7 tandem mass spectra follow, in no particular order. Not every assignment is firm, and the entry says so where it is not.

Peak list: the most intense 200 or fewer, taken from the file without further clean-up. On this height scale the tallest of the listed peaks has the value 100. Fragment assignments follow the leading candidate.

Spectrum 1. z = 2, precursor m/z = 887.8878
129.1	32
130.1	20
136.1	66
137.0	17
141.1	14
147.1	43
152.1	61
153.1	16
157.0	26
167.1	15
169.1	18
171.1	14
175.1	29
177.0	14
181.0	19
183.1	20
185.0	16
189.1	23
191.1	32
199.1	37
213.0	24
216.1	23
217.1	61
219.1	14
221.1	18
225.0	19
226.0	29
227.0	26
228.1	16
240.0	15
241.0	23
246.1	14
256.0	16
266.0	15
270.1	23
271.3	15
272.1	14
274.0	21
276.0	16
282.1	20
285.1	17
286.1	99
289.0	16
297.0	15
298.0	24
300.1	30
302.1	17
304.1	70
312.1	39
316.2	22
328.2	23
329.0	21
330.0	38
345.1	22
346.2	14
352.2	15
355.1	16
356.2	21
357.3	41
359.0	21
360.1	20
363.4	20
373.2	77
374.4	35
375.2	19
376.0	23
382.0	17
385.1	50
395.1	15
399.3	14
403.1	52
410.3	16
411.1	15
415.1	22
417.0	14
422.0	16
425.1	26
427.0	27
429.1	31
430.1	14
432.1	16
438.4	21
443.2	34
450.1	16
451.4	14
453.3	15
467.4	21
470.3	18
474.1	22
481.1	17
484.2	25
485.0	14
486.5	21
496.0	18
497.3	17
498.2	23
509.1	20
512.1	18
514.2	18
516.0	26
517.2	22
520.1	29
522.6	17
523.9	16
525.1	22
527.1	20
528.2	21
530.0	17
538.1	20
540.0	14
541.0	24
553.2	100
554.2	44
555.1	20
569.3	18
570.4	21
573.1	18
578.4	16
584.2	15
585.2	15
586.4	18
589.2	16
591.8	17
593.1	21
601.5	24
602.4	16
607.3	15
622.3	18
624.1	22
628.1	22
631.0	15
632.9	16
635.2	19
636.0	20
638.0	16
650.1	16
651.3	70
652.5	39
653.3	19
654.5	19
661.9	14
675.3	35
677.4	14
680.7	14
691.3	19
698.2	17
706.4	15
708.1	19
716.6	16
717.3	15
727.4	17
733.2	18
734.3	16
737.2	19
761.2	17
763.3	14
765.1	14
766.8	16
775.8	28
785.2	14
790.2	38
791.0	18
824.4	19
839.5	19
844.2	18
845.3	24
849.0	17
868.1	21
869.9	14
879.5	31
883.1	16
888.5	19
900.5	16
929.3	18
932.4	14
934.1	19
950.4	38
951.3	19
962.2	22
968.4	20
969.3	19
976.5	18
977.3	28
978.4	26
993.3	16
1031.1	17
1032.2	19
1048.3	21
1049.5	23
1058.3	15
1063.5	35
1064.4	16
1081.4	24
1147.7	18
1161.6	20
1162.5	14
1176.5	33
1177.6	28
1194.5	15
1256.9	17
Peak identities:
m/z 175.1: y1 +R
m/z 373.2: y3 +PT
m/z 651.3: y5 +PT[Phospho]
m/z 217.1: b2 +TD
m/z 304.1: b3 +S
m/z 403.1: b4 +V
m/z 553.2: y5-H3PO4
m/z 199.1: b2-H2O
m/z 286.1: b3-H2O
m/z 385.1: b4-H2O
m/z 189.1: a2
Peptide call: TDSVIIADQT[Phospho]PT[Phospho]PTR, fairly high
Modifications: phosphorylation on T10 and phosphorylation on T12; Monoisotopic mass: 1773.7587 Da; Cleavages seen: 6 of 14; Residues the ladder does not order: T1-D2, I5-T10, P11-T12, P13-T14

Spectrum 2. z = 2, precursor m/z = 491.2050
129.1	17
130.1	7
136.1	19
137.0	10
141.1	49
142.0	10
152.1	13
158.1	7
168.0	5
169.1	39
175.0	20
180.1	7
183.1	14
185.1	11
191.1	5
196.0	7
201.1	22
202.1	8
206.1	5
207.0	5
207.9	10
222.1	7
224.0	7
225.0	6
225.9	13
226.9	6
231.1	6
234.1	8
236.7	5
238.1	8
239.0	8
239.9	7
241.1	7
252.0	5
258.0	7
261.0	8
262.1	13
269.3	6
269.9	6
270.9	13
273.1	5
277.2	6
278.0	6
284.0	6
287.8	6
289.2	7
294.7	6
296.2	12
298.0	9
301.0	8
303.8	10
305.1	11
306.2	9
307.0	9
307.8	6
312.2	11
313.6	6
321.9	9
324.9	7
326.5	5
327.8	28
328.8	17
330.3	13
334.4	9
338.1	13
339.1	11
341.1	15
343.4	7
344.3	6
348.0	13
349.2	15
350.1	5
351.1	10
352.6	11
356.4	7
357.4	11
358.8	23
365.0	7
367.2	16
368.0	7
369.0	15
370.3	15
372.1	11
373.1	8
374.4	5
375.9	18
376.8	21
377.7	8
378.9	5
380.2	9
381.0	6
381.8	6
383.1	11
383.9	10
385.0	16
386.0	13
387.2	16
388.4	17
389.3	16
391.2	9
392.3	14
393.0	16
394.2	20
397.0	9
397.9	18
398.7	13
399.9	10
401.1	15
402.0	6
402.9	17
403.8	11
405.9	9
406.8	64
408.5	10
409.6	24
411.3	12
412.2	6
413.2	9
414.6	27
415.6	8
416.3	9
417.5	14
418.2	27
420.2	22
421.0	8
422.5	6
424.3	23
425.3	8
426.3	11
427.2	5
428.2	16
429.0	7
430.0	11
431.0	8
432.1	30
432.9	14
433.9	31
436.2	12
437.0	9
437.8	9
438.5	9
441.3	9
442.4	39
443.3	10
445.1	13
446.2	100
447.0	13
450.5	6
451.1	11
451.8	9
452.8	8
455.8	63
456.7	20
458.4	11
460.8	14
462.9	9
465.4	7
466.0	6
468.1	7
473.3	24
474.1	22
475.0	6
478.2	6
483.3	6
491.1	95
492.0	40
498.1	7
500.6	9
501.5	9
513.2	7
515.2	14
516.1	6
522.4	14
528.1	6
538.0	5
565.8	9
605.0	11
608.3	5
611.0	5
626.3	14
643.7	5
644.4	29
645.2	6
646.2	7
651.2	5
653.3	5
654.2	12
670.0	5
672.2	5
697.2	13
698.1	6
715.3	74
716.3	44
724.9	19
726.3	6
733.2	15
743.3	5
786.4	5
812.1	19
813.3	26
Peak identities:
m/z 175.0: y1 +R
m/z 262.1: y2 +S
m/z 349.2: y3 +S
m/z 446.2: y4 +P
m/z 813.3: y7 +AES[Phospho]
m/z 455.8: y8^2 +P
m/z 169.1: b2 +AP
m/z 515.2: y5-H3PO4
m/z 715.3: y7-H3PO4
m/z 406.8: y8-H3PO4^2
m/z 222.1: b3-H2O
m/z 141.1: a2
m/z 442.4: prec-H3PO4^2
m/z 350.1: y3+i
m/z 516.1: y5-H3PO4+i
m/z 716.3: y7-H3PO4+i
Peptide call: APAES[Phospho]PSSR, high
Modifications: phosphorylation on S5; Monoisotopic mass: 980.3964 Da; Cleavages seen: 6 of 8; Residues the ladder does not order: A3-S5

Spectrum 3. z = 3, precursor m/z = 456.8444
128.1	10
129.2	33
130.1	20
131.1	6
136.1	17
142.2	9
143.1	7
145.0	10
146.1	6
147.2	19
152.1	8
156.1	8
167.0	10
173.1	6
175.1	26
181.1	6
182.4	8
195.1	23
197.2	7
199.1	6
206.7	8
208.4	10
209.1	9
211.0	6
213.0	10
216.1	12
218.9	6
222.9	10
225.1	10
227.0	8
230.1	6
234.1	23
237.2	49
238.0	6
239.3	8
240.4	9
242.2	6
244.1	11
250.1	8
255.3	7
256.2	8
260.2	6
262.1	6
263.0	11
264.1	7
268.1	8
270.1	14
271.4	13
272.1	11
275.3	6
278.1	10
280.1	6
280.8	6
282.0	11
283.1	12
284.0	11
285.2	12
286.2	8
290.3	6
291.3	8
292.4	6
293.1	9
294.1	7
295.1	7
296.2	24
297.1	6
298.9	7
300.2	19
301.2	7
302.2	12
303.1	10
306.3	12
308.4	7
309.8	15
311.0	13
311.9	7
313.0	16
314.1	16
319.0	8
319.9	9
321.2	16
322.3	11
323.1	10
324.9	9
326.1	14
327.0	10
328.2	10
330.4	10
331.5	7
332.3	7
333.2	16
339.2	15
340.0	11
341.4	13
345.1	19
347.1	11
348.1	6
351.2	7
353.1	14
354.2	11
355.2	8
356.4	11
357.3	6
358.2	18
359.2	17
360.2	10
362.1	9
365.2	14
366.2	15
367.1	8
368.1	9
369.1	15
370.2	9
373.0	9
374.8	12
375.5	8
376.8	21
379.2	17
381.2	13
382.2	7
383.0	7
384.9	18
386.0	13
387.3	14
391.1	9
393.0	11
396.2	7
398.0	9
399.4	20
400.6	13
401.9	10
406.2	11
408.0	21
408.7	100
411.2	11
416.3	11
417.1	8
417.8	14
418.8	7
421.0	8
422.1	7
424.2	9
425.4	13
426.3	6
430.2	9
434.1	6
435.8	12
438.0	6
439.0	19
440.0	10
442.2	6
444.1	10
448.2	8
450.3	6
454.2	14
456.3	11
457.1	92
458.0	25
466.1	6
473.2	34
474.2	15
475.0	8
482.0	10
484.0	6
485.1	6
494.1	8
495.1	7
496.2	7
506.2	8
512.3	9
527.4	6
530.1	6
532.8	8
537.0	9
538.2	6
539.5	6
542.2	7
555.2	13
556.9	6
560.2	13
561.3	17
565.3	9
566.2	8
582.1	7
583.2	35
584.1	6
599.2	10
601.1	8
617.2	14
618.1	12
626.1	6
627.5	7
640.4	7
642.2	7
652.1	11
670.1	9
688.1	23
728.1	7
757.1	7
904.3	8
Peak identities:
m/z 175.1: y1 +R
m/z 347.1: y3 +GD
m/z 358.2: y7^2
m/z 173.1: b2 +AT
m/z 230.1: b3 +G
m/z 454.2: b5 +HS
m/z 583.2: b6 +E
m/z 356.4: b8^2 +AG
m/z 473.2: y5-H3PO4
m/z 237.2: y5-H3PO4^2
m/z 584.1: b6+i
Peptide call: ATGHSEAGSGS[Phospho]GDR, medium; ATGHSEAGS[Phospho]GSGDR, very low
The site of the modification is ambiguous.

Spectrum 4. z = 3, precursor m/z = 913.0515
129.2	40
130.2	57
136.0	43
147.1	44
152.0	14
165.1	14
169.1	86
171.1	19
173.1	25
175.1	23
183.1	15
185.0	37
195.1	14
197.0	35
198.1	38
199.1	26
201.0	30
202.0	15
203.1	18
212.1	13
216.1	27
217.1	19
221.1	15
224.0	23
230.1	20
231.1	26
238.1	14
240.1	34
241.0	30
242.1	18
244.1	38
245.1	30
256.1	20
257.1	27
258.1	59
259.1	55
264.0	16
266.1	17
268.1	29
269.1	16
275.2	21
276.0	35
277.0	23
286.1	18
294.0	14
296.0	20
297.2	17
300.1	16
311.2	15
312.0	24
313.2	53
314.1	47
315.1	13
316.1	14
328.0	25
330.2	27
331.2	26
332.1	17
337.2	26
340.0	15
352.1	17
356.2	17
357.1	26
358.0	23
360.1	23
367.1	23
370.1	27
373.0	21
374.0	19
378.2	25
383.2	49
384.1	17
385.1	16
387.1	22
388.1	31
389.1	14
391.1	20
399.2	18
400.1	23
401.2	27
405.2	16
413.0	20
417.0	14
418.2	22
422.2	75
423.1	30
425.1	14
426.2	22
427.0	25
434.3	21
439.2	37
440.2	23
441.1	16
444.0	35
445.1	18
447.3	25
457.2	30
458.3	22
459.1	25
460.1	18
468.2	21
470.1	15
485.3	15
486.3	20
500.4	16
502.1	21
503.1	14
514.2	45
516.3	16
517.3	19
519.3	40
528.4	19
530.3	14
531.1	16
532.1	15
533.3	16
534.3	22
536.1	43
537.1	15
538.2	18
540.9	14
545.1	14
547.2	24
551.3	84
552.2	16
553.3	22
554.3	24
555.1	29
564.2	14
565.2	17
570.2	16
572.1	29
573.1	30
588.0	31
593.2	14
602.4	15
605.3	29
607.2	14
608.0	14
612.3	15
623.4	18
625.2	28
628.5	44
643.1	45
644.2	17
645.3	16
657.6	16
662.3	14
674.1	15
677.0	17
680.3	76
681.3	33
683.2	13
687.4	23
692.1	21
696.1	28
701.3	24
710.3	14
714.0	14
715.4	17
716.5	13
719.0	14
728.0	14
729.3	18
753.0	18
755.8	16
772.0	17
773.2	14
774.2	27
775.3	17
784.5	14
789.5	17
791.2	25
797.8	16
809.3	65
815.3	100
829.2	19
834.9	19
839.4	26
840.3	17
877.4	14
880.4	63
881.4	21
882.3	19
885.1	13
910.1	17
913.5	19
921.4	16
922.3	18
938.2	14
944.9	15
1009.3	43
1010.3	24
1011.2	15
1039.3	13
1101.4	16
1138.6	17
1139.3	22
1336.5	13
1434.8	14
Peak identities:
m/z 147.1: y1 +K
m/z 275.2: y2 +Q
m/z 422.2: y3 +F
m/z 551.3: y4 +E
m/z 680.3: y5 +E
m/z 809.3: y6 +E
m/z 1009.3: y8 +EA
m/z 203.1: b2 +TT
m/z 418.2: b4 +QS
m/z 921.4: b8
m/z 534.3: y4-NH3
m/z 662.3: y5-H2O
m/z 313.2: b3-H2O
m/z 405.2: y3-NH3 or y6^2
m/z 552.2: y4+i
m/z 681.3: y5+i
m/z 1010.3: y8+i
Peptide call: TTQSLQDFPVADS[Phospho]EEEAEEEFQK, high
Modifications: phosphorylation on S13; Monoisotopic mass: 2736.1327 Da; Cleavages seen: 10 of 22; Residues the ladder does not order: Q3-S4, L5-F8, P9-E15, E16-A17

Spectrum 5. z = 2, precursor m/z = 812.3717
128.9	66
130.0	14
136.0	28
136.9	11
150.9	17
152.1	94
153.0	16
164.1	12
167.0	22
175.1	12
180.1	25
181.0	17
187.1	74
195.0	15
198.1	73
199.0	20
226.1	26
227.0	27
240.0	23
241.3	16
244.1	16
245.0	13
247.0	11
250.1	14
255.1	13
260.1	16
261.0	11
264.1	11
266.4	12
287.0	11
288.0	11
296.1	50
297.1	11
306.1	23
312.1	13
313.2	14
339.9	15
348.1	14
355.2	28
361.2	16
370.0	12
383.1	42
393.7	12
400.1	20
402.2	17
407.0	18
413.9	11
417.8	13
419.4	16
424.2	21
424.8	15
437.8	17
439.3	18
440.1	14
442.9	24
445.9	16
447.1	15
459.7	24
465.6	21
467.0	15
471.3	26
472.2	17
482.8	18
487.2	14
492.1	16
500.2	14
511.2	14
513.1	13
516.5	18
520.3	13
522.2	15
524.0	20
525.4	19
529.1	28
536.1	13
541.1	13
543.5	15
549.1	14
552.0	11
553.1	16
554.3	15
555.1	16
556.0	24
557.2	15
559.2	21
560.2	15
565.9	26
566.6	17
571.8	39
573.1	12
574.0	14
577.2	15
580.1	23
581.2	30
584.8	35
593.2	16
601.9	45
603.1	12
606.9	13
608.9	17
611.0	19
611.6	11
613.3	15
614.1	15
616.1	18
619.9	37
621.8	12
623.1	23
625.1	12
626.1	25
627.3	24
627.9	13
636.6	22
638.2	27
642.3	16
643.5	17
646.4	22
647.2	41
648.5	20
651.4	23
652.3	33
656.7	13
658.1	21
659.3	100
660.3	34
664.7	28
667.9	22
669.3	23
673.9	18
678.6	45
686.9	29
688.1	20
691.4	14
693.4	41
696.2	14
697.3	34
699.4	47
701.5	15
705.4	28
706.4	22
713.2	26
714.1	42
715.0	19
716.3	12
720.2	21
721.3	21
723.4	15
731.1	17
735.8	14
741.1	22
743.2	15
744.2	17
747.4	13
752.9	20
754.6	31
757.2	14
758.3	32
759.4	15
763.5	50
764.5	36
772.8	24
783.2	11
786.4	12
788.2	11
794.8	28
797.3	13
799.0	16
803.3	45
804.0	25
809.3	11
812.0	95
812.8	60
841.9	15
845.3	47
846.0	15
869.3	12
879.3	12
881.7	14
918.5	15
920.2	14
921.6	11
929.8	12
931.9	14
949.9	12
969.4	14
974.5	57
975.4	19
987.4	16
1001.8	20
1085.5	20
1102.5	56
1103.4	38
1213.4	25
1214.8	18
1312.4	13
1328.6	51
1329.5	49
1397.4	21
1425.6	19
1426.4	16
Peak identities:
m/z 175.1: y1 +R
m/z 400.1: y3 +PQ
m/z 471.3: y4 +A
m/z 659.3: y6 +ST
m/z 758.3: y7 +V
m/z 845.3: y8 +S
m/z 974.5: y9 +E
m/z 1102.5: y10 +Q
m/z 1328.6: y12 +PE
m/z 296.1: b2 +KS[Phospho]
m/z 522.2: b4 +PE
m/z 642.3: y6-NH3
m/z 699.4: y13-H3PO4^2
m/z 198.1: b2-H3PO4
m/z 424.2: b4-H3PO4
m/z 763.5: prec-H3PO4^2
m/z 803.3: prec-H2O^2
m/z 660.3: y6+i
m/z 759.4: y7+i
m/z 975.4: y9+i
m/z 1103.4: y10+i
m/z 1329.5: y12+i
Peptide call: KS[Phospho]PEQESVSTAPQR, high
Modifications: phosphorylation on S2; Monoisotopic mass: 1622.7301 Da; Cleavages seen: 9 of 13; Residues the ladder does not order: K1-S2, P3-E4, S9-T10, P12-Q13

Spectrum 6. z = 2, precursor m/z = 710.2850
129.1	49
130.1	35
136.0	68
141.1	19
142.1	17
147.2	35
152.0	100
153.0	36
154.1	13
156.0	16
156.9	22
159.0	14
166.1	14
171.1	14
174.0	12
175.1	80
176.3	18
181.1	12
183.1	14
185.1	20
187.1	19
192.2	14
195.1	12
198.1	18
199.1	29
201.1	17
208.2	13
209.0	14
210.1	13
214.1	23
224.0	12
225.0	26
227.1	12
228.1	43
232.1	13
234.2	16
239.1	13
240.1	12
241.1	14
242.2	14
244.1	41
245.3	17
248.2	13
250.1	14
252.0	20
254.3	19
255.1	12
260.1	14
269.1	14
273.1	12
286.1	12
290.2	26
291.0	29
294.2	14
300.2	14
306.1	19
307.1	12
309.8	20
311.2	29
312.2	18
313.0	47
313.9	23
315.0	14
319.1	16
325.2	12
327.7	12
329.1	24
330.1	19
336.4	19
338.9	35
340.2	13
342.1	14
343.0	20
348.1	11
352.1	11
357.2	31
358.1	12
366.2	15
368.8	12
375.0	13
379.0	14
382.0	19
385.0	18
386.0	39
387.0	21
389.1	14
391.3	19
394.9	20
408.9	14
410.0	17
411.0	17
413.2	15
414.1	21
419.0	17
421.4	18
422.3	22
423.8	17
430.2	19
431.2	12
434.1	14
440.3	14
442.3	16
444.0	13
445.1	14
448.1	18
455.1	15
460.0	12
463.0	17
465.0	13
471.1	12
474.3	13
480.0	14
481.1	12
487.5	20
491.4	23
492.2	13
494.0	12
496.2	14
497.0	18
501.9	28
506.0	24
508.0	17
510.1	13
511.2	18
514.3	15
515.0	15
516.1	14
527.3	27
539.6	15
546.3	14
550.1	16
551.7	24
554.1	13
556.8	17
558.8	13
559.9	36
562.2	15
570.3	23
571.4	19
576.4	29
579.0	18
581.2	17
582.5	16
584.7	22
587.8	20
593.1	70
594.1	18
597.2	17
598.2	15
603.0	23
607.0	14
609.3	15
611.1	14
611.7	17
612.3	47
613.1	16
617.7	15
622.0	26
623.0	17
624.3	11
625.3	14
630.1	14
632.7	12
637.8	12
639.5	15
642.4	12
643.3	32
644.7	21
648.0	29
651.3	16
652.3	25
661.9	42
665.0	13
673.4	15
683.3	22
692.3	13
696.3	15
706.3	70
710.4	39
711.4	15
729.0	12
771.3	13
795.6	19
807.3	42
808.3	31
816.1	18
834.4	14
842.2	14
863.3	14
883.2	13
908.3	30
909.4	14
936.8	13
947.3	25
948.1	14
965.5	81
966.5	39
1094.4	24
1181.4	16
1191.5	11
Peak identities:
m/z 175.1: y1 +R
m/z 290.2: y2 +D
m/z 419.0: y3 +E
m/z 593.1: y5 +SS
m/z 706.3: y6 +L
m/z 807.3: y7 +T
m/z 908.3: y8 +T
m/z 965.5: y9 +G
m/z 1094.4: y10 +E
m/z 1181.4: y11 +S
m/z 455.1: b4
m/z 613.1: b6 +GT
m/z 141.1: b2-H3PO4
m/z 228.1: b3-H3PO4
m/z 357.2: b4-H3PO4
m/z 414.1: b5-H3PO4
m/z 594.1: y5+i
m/z 909.4: y8+i
m/z 966.5: y9+i
Peptide call: S[Phospho]ASEGTTLSSEDR, medium; SAS[Phospho]EGTTLSSEDR, very low
The site of the modification is ambiguous.

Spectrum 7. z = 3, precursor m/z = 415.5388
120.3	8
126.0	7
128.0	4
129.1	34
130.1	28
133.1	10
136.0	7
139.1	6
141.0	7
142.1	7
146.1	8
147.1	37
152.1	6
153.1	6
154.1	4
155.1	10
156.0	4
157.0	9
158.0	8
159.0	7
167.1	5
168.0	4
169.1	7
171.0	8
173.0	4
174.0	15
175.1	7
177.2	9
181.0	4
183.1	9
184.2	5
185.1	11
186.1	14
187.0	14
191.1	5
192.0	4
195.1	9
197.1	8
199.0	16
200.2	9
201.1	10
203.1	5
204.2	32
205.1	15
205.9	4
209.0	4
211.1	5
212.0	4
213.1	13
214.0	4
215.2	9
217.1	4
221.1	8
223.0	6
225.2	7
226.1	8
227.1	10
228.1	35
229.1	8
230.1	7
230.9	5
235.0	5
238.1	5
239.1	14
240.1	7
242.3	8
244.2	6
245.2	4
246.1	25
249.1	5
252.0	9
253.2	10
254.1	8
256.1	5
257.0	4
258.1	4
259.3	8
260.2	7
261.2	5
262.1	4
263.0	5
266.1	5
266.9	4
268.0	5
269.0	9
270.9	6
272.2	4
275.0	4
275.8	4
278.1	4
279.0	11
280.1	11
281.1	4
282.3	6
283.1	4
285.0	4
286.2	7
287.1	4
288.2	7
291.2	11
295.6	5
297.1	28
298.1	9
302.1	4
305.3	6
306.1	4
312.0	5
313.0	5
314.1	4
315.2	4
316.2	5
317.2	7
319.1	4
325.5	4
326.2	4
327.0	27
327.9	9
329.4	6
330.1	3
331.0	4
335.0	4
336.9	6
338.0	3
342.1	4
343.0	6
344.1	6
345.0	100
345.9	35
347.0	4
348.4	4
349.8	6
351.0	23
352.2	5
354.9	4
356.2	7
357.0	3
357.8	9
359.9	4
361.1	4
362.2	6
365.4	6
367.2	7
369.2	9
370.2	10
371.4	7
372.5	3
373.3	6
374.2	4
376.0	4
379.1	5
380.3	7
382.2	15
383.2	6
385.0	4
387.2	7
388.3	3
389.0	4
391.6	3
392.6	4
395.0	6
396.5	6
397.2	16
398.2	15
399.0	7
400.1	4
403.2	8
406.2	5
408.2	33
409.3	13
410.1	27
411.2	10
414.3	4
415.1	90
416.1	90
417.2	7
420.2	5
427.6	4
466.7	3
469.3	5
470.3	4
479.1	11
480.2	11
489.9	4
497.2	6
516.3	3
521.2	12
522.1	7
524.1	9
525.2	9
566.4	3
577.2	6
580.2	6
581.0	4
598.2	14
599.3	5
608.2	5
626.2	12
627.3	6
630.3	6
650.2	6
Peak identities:
m/z 147.1: y1 +K
m/z 204.2: y2 +G
m/z 408.2: y4 +GF
m/z 228.1: b2 +RA
m/z 186.1: y2-H2O
m/z 297.1: b3-H2O
m/z 370.2: b7-H3PO4^2
m/z 129.1: a1 or y1-H2O
m/z 521.2: y5 or b9^2
Peptide call: RASLS[Phospho]EIGFGK, low; RAS[Phospho]LSEIGFGK, low
The site of the modification is ambiguous.

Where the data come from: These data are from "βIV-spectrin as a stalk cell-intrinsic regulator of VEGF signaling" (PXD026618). The sample was taken from Mus musculus. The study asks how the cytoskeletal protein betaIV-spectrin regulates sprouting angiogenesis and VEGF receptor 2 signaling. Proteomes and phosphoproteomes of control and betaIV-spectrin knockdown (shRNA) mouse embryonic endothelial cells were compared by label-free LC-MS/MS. Acquisition was done on Orbitrap Fusion Lumos. Fragments were measured at unit resolution, so match them within 0.5 m/z.